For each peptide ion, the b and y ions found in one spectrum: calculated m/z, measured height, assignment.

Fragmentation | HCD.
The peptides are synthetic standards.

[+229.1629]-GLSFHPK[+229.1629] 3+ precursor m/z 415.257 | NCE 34
237.168  19 y2 2+
287.192  3 b1
305.697  3 y3 2+
376.276  26 y1
386.221  2 b5 2+
400.276  8 b2
473.328  100 y2
487.308  43 b3
634.376  43 b4
771.435  3 b5

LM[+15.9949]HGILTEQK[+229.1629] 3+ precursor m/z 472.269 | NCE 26
252.671  13 y2 2+
367.716  16 y4 2+
376.276  98 y1
391.715  6 b7 2+
455.207  7 b4
456.236  17 b8 2+
504.334  100 y2
568.291  39 b5
633.377  39 y3
681.375  40 b6
734.425  16 y4
782.423  16 b7
911.466  7 b8

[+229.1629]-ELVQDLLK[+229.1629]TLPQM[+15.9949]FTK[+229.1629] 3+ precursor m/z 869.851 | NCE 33
359.213  19 b1
376.276  17 y1
472.297  15 b2
477.323  11 y2
498.773  21 y6 2+
555.315  3 y7 2+
571.365  15 b3
624.392  9 y3
699.442  42 b8 2+
749.966  53 b9 2+
771.427  4 y4
806.508  100 b10 2+
814.451  24 b5
855.034  2 b11 2+
897.552  13 y11 2+
899.486  2 y5
919.064  5 b12 2+
927.535  5 b6
992.581  2 b13 2+
996.539  23 y6
1040.619  3 b7
1066.115  1 b14 2+
1109.623  2 y7
1116.639  1 b15 2+
1125.171  3 y15 2+
1210.670  2 y8

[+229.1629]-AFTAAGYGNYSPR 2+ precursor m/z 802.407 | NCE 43
175.119  33 y1
272.172  43 y2
301.207  100 b1
359.204  12 y3
448.276  48 b2
522.267  8 y4
549.323  50 b3
620.361  52 b4
636.310  5 y5
691.398  35 b5
693.331  11 y6
748.419  63 b6
856.395  5 y7
911.482  13 b7
913.416  10 y8
968.504  16 b8
984.453  10 y9
1055.490  13 y10
1082.547  17 b9
1156.538  11 y11
1303.607  11 y12

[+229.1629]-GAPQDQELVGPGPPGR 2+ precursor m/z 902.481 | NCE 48
175.119  21 y1
232.140  3 y2
287.192  100 b1
329.193  10 y3
358.229  62 b2
426.246  21 y4
455.282  4 b3
483.267  6 y5
580.320  13 y6
583.340  14 b4
637.342  18 y7
698.367  31 b5
736.410  7 y8
826.426  9 b6
849.494  6 y9
955.468  15 b7
978.537  2 y10
1106.595  9 y11
1221.622  3 y12

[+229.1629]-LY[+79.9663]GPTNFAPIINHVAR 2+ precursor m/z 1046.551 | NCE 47
175.119  51 y1
246.156  17 y2
343.254  100 b1
345.224  12 y3
482.283  20 y4
586.284  39 b2
596.326  10 y5
643.305  31 b3
709.410  7 y6
841.406  3 b5
919.547  16 y8
955.449  22 b6
990.584  8 y9
1102.517  9 b7
1173.554  7 b8
1251.696  4 y11
1506.818  3 y14

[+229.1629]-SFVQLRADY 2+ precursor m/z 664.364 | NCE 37
182.081  11 y1
297.108  8 y2
317.202  17 b1
368.145  1 y3
464.271  32 b2
480.795  32 b6 2+
516.314  5 b7 2+
524.246  5 y4
563.339  51 b3
573.827  100 b8 2+
637.330  5 y5
691.398  71 b4
765.389  9 y6
804.482  19 b5
864.457  13 y7
1011.526  22 y8

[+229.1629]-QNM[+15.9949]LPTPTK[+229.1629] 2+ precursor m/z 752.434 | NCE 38
358.229  39 b1
376.276  35 y1
443.284  1 y6 2+
472.272  37 b2
477.323  4 y2
574.376  100 y3
619.307  20 b3
675.424  10 y4
732.391  11 b4
772.477  73 y5
885.561  8 y6
930.492  3 b6

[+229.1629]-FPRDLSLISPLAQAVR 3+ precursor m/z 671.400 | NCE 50
175.119  100 y1
274.187  11 y2
315.700  14 b3 2+
345.224  11 y3
373.213  43 b4 2+
377.239  76 b1
429.755  5 b5 2+
473.271  33 b6 2+
474.291  4 b2
529.813  32 b7 2+
544.320  30 y5
586.355  16 b8 2+
629.871  24 b9 2+
657.404  21 y6
678.398  7 b10 2+
745.419  13 b4
754.457  31 y7
841.489  43 y8
858.503  4 b5
945.536  15 b6
954.573  12 y9
1058.620  14 b7
1067.657  9 y10
1154.689  7 y11
1267.773  7 y12